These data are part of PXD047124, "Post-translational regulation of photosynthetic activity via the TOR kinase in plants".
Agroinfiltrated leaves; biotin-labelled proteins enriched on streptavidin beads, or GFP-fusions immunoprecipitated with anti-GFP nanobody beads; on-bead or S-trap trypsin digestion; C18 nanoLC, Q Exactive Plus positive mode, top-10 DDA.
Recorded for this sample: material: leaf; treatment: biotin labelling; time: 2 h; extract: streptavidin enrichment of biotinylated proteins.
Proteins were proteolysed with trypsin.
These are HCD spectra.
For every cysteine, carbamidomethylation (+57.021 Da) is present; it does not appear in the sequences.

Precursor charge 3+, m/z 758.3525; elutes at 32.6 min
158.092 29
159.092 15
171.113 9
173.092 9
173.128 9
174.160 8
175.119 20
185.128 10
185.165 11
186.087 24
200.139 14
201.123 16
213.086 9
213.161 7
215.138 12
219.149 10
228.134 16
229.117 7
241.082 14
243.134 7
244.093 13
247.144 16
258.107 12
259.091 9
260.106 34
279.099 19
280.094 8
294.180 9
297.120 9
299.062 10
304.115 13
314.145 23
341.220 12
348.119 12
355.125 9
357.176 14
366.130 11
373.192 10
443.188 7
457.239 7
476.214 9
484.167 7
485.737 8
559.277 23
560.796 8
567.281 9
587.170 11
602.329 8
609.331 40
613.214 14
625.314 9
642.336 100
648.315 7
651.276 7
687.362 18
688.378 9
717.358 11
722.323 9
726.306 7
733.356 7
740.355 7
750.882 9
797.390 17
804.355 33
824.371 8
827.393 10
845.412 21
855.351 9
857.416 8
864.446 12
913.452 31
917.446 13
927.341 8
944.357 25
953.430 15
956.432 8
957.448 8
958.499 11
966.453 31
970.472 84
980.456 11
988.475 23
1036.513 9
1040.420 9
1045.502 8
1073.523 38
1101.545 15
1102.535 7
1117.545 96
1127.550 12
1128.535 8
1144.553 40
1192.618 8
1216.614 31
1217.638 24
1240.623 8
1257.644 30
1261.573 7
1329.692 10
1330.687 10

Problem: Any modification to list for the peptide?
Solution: The answer is no.

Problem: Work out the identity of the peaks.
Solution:
y2 +FK	294.18
y5 +PNH	642.34
y8 +GVD	913.45
y9 +G	970.47
y9²⁺	485.74
y10 +F	1117.55
y10²⁺	559.28
y11 +V	1216.61
y12 +L	1329.69
y18²⁺	980.46
b2 +NA	186.09
b3 +Q	314.15
b4 +E	443.19
b9	944.36
y5-NH3	625.31
b3-NH3	297.12
b10-NH3	1040.42
a2	158.09
internal EGG	244.09
internal GGEL	357.18
y12 M+1	1330.69

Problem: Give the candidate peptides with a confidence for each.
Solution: NAQEEEGGELVFGGVDPNHFK - 99%

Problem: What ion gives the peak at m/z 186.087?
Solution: m/z 186.087 is assigned as b2, that is, the first 2 residues (NA), charge 1+.

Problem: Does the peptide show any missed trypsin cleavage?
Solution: The peptide contains none.